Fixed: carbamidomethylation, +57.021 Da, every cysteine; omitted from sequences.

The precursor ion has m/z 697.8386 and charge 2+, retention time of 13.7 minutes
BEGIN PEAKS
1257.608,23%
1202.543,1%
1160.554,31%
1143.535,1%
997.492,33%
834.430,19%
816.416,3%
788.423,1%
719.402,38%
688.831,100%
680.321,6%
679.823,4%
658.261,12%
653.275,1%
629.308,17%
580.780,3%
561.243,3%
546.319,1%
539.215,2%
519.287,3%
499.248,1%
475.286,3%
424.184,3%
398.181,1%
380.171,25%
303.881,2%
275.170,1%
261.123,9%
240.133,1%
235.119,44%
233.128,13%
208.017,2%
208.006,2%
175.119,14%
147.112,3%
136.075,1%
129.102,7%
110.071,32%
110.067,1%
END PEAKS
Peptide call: HPYYN(deam)SISKER
Posterior probability: 0.99
Runners-up: none
Mods: deamidation on N5
Formula: C62H91N17O20
Mass error: +0.0 ppm
Bonds covered: 7 of 10
From protein: Phosphoglycerate mutase 2 (PGAM2, P15259)
Protein positions: 130-140
Organism: Homo sapiens
Measured neutral mass: 1393.663 Da
Order not fixed by the main ion series: S6-I7, S8-E10
Fragment assignments:
prec-18^2+	688.831
b2	235.119
y6	719.402
y8	997.492
imm. H	110.071
y9	1160.554
b3-18	380.171
y10	1257.608
y7	834.430
y10^2+	629.308
y1	175.119
internal-PY-28	233.128
b5-18	658.261
internal-PY	261.123
b4	561.243
y7-18	816.416
y9^2+	580.780
y4	519.287
internal-PYY	424.184
internal-PYYN(deam)	539.215
imm. Y	136.075
y8^2+	499.248
y9-17	1143.535
b3	398.181
b10-18	1202.543

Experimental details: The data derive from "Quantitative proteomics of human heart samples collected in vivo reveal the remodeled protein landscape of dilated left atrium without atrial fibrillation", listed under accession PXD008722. Species: Homo sapiens. Digestion protease: trypsin. The mass spectrometer used was Q Exactive, with HCD as the fragmentation method.